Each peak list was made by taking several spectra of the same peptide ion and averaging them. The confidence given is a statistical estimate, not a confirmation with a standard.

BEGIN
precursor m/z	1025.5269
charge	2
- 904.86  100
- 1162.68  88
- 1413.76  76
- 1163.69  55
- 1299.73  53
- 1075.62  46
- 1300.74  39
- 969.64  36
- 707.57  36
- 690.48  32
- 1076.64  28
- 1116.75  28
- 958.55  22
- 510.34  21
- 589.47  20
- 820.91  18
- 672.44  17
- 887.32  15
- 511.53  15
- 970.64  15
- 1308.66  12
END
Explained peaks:
510.34 a5
589.47 y5
672.44 y6-H2O
690.48 y6
707.57 y13++
820.91 y15++
904.86 y17++
958.55 b9-NH3
1075.62 y10
1076.64 y10 13C
1162.68 y11
1163.69 y11 13C
1299.73 y12
1300.74 y12 13C
1413.76 y13
Candidate: QIPAQVNHSGDVNTFAVPR
Confidence: good
Mods: none
Calculated monoisotopic mass: 2049.0392 Da
Backbone bonds with an ion: 8 of 18

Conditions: Taxonomy: Zea mays. The peptide ions were fragmented by HCD. Fragment tolerance: 0.5 m/z.